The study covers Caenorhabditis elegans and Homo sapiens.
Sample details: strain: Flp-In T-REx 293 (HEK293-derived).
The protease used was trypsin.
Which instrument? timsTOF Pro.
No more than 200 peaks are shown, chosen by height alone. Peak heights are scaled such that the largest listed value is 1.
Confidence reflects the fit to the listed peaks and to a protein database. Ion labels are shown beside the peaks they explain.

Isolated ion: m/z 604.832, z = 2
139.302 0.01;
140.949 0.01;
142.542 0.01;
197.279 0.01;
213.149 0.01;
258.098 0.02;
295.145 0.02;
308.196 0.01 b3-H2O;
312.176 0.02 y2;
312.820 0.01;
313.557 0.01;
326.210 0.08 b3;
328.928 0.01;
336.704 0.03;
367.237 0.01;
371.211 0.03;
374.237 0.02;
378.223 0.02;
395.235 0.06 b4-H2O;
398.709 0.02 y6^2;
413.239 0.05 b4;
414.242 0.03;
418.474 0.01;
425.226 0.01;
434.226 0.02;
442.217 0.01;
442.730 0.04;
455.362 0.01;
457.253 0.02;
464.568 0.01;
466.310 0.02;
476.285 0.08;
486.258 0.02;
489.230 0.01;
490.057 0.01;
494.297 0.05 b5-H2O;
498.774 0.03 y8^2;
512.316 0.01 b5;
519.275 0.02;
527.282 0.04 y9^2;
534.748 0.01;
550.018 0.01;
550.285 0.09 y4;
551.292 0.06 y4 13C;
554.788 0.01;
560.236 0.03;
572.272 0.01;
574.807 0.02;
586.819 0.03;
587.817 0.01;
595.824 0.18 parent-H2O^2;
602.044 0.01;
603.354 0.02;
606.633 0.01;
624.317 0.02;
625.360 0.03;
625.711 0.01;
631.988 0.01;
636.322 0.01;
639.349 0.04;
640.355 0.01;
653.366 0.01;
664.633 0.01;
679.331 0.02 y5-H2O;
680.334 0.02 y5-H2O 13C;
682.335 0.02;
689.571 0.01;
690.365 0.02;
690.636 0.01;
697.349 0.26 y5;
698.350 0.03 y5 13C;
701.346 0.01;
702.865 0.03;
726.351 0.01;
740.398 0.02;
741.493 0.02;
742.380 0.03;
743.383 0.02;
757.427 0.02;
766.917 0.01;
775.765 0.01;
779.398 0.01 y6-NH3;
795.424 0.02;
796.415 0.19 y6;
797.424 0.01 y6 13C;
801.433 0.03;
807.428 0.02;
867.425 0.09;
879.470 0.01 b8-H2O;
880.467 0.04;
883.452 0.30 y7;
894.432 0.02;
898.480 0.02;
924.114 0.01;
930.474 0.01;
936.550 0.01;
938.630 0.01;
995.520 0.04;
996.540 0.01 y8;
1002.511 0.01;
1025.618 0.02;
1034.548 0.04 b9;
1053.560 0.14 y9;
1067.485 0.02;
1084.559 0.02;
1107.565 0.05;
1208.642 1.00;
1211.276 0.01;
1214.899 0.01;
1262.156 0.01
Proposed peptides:
* (+42.01)-LGLSVFTHHR, very likely
Mods: acetylation on the N-terminus; Chemical formula: C55H85N17O14; Intensity explained: 42%; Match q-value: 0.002; From protein: Multiple myeloma tumor-associated protein 2 (MMTAG2, Q9BU76); Position in protein: 143-152; Organism: Homo sapiens; Observed mass: 1207.649 Da; Residues whose order the peaks leave open: T7-H8